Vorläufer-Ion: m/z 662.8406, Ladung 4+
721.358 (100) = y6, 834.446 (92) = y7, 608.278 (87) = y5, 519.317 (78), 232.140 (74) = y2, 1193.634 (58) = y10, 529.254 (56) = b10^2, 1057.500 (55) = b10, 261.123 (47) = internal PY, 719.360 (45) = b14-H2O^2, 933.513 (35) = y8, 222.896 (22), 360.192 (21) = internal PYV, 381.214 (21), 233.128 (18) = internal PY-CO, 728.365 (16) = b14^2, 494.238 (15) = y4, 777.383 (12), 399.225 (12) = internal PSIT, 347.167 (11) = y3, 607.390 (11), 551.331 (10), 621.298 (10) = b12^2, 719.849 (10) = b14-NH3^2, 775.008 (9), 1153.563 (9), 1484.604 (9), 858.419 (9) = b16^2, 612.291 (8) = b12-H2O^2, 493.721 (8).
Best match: RGGAFC[Carbamidomethyl]HTVAPSITPYVLLNFDGR
Estimated confidence: very likely, 90%
Mods: carbamidomethylation on C6; Calculated mass: 2647.3329 Da; Precursor error: +0.1 ppm; Explained intensity: 81%; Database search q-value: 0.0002; Protein match: Oligoendopeptidase, pepF/M3 family (pepF, A0A060HNG9); Residues whose order the peaks leave open: R1-A10, P11-S12, I13-T14, P15-Y16, G23-R24

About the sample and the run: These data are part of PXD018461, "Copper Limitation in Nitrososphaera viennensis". The biological source of the sample is Nitrososphaera viennensis EN76. Conditions of this sample: strain: EN76; material: cells; treatment: copper limitation (TETA chelator); time: 13 days; extract: TRIzol protein extract. Protein digestion was performed with trypsin. The instrument used was Q Exactive Plus. The peak lists were processed by MaxQuant, which moves fragments of known charge to their 1+ m/z.